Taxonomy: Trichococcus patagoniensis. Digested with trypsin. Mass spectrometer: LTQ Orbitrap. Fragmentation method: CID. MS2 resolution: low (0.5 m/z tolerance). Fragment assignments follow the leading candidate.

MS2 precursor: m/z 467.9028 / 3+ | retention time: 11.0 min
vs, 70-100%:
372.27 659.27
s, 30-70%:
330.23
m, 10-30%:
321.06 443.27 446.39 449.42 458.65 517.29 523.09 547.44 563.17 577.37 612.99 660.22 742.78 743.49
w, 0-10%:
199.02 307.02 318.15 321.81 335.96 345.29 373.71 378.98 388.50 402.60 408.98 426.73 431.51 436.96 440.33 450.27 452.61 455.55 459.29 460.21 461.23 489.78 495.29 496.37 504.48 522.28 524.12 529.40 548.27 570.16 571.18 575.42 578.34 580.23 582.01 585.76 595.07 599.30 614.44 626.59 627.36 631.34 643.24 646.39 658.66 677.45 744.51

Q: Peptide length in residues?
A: 12 amino acid residues.

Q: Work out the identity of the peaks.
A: 330.23 -> b5 2+ | 345.29 -> y3 | 372.27 -> y7 2+ | 443.27 -> b7 2+ or y4-NH3 | 517.29 -> y5 | 529.40 -> b9 2+ | 646.39 -> y6 | 659.27 -> b5 | 660.22 -> b5 13C | 743.49 -> y7 | 744.51 -> y7 13C

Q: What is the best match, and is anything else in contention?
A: MRKQDPEGDLGR
Assignment confidence: high, 99%

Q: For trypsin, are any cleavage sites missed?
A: 2 altogether: after R2 and K3.